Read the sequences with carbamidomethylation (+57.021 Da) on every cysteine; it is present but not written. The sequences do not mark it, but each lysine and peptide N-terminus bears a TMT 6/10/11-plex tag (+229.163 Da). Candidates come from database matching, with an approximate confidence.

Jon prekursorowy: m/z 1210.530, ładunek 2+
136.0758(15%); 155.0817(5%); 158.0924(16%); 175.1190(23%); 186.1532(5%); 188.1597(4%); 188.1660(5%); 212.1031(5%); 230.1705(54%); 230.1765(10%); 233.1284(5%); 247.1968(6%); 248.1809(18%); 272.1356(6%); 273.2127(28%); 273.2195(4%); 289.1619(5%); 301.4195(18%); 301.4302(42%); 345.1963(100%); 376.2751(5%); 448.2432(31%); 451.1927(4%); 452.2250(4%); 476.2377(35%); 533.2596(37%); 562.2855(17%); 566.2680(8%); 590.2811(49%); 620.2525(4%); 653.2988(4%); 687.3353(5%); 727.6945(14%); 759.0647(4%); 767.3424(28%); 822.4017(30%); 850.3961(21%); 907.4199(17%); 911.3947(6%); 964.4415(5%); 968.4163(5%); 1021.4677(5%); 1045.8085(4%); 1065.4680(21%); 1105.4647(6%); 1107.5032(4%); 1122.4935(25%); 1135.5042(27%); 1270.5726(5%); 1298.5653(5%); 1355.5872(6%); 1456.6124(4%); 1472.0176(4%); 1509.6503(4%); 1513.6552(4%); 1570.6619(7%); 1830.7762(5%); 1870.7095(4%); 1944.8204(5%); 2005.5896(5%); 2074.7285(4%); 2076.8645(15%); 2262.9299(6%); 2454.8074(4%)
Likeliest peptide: N[+0.9840]MGGPYGGGNYGPGGSGGSGGYGGR (99%)
Modified residues: deamidation on N1 | Bonds covered: 20 of 24 | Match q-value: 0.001 | From protein: Heterogeneous nuclear ribonucleoproteins A2/B1 (Hnrnpa2b1, O88569) | Position in protein: 326-350 | Organism: Mus musculus | Precursor neutral mass: 2419.045 Da | Residues whose order the peaks leave open: G15-S16
Labelled peaks:
136.0758(15%) imm. Y; 155.0817(5%) internal GP; 158.0924(16%) y1-NH3+; 175.1190(23%) y1+; 186.1532(5%) unassigned; 188.1597(4%) unassigned; 188.1660(5%) unassigned; 212.1031(5%) internal GGP; 230.1705(54%) whole tag; 230.1765(10%) unassigned; 233.1284(5%) unassigned; 247.1968(6%) unassigned; 248.1809(18%) unassigned; 272.1356(6%) y3-NH3+; 273.2127(28%) unassigned; 273.2195(4%) unassigned; 289.1619(5%) y3+; 301.4195(18%) unassigned; 301.4302(42%) unassigned; 345.1963(100%) b1+; 376.2751(5%) unassigned; 448.2432(31%) a2+; 451.1927(4%) unassigned; 452.2250(4%) y4+; 476.2377(35%) b2+; 533.2596(37%) b3+; 562.2855(17%) a4+; 566.2680(8%) y6+; 590.2811(49%) b4+; 620.2525(4%) unassigned; 653.2988(4%) y7+; 687.3353(5%) b5+; 727.6945(14%) unassigned; 759.0647(4%) unassigned; 767.3424(28%) y9+; 822.4017(30%) a6+; 850.3961(21%) b6+; 907.4199(17%) b7+; 911.3947(6%) y11+; 964.4415(5%) b8+; 968.4163(5%) y12+; 1021.4677(5%) b9+; 1045.8085(4%) unassigned; 1065.4680(21%) y13+; 1105.4647(6%) y14-NH3+; 1107.5032(4%) a10+; 1122.4935(25%) y14+; 1135.5042(27%) b10+; 1270.5726(5%) a11+; 1298.5653(5%) b11+; 1355.5872(6%) b12+; 1456.6124(4%) y17+; 1472.0176(4%) unassigned; 1509.6503(4%) b14+; 1513.6552(4%) unassigned; 1570.6619(7%) y19+; 1830.7762(5%) y21+; 1870.7095(4%) unassigned; 1944.8204(5%) y23+; 2005.5896(5%) unassigned; 2074.7285(4%) unassigned; 2076.8645(15%) unassigned; 2262.9299(6%) unassigned; 2454.8074(4%) unassigned

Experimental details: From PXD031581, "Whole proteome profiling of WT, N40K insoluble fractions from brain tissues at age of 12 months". Sampled organism(s): Mus musculus. Sample conditions: run type: fraction series; material: hippocampus; time: 12 months of age; extract: RIPA-insoluble fraction (8 M urea, 2% SDS); tmt mix: wild type and N40K transgenic; fraction: 35. Digestion: trypsin. Recorded with HCD fragmentation (instrument: Q Exactive HF).